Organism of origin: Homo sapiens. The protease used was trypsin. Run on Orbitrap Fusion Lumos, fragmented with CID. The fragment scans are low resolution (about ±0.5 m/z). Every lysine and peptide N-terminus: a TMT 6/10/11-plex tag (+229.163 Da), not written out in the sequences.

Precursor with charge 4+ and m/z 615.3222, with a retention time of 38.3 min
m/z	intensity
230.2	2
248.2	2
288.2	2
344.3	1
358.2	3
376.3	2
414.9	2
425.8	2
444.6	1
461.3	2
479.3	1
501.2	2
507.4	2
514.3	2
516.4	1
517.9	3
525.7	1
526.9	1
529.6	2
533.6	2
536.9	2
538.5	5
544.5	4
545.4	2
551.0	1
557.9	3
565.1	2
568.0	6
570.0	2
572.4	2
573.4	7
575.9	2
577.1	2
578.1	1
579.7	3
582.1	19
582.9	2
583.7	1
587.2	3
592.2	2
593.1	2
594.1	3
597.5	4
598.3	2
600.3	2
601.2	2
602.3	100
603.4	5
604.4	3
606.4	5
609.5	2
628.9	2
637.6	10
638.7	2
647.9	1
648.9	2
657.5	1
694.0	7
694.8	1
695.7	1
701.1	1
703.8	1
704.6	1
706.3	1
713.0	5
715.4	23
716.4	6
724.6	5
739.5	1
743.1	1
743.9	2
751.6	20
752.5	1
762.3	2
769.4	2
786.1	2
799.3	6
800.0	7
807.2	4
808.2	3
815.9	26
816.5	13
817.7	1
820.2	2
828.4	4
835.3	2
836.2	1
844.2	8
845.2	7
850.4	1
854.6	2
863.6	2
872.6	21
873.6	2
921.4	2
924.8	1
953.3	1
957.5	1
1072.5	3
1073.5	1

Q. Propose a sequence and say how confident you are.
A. DAEGILEDLQSYRGAGHEIR, confident, 99%

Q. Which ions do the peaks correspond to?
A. b4 = 602.3, y14++ = 815.9, b5 = 715.4, y15++ = 872.6, y13++ = 751.6, y15+++ = 582.1, y11++ = 637.6, y12++ = 694.0, y10++ = 573.4, b5 M+1 = 716.4, b4 M+1 = 603.4, b6 = 828.4, b8 = 1072.5, b8 M+1 = 1073.5

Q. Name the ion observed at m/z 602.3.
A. Peak at m/z 602.3, assigned b4: the first 4 residues (DAEG), charge 1+.